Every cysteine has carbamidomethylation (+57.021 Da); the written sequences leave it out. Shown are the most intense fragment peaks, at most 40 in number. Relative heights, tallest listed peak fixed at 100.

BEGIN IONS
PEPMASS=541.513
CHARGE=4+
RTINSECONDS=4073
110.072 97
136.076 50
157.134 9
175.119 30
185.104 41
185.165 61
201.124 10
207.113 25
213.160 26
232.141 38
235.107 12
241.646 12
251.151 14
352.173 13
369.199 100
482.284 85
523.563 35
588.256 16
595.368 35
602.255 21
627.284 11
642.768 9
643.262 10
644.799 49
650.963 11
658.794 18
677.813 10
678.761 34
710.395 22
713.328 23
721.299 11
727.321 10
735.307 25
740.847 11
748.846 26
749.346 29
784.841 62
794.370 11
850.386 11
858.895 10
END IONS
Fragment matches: 175.12 y(1) | 232.14 y(2) | 369.20 y(3) | 185.10 y(3)(2+) | 482.28 y(4) | 241.65 y(4)(2+) | 595.37 y(5) | 710.40 y(6) | 858.90 y(15)(2+) | 627.28 y(16)(3+) | 650.96 y(17)(3+) | 213.16 b(2) | 727.32 b(13)(2+) | 784.84 b(14)(2+) | 352.17 y(3)-NH3 | 850.39 y(15)-NH3(2+) | 185.17 a(2) | 201.12 SL internal | 207.11 AY-CO internal | 235.11 AY internal | 251.15 LH internal | 110.07 H immonium | 136.08 Y immonium
Interpretation: VLAYEYAPNGSLHDILHGR + a calcium ion in place of two protons (+37.947 Da) (site open) - 90%
Organism: Arabidopsis thaliana; Precursor neutral mass: 2162.023 Da

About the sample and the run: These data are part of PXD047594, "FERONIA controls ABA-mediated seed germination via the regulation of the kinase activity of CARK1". The sample was prepared from Arabidopsis thaliana. Experimental condition: material: immunoprecipitated protein; extract: immunoprecipitation, tryptic digest. Proteolytic enzyme: trypsin. Instrument: Q Exactive HF; fragmentation: HCD.